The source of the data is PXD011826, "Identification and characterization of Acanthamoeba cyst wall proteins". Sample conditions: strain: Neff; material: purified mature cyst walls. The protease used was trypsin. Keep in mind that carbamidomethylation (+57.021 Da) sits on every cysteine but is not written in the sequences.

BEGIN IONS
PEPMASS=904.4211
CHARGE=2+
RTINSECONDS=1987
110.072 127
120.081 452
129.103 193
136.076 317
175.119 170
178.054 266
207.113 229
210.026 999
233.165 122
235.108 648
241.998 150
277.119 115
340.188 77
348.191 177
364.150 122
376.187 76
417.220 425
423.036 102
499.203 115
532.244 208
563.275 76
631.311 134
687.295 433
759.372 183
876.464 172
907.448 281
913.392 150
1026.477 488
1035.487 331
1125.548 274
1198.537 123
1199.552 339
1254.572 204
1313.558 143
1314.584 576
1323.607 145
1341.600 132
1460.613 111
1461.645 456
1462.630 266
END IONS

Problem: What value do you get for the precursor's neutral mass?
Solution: Computed: 1806.828 Da. Method: (m/z − 1.00728) × 2.

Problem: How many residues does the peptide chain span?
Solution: Length: 15 residues.

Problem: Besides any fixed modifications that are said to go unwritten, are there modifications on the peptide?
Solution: The answer is no.

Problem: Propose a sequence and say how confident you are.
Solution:
1. YAIFDYEFQVDGGQR, probability 99%

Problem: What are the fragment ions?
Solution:
120.081,Imm-F
136.076,Imm-Y
175.119,y(1)
207.113,a(2)
235.108,b(2)
348.191,b(3)
376.187,int. IFD
417.220,y(4)
532.244,y(5)
631.311,y(6)
759.372,y(7)
1035.487,y(9)
1198.537,y(10)
1313.558,y(11)

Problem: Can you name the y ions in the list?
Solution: y1, y4, y5, y6, y7, y9, y10 and y11.